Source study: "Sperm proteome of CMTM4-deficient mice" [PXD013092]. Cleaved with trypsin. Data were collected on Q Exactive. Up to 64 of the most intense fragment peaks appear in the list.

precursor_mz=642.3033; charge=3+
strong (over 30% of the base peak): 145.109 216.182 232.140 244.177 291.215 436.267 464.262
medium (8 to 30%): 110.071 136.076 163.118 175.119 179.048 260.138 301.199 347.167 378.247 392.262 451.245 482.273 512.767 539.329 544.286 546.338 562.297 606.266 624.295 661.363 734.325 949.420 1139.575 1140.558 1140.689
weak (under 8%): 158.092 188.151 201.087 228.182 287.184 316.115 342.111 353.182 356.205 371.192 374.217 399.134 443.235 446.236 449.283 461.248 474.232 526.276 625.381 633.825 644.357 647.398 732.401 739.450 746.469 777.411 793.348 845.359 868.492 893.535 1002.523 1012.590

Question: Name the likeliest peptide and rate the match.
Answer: [+144.1021]-AASSTVAEDSQQC[+57.0215]VDGR, fairly confident

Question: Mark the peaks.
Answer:
145.109 whole tag
232.140 y2
544.286 b5-H2O
175.119 y1
562.297 b5
606.266 y5
661.363 b6
347.167 y3
734.325 y6
949.420 y8
443.235 b4-H2O
732.401 b7
374.217 b3
188.151 a1
158.092 y1-NH3
461.248 b4
356.205 b3-H2O
845.359 y7-NH3
446.236 y4
316.115 internal AED
287.184 b2

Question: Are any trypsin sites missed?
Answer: None were missed.

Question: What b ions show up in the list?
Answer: b2, b3, b4, b5, b6 and b7.

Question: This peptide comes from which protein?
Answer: Fibrous sheath-interacting protein 2 (Fsip2, A2ARZ3), residues 19 to 35.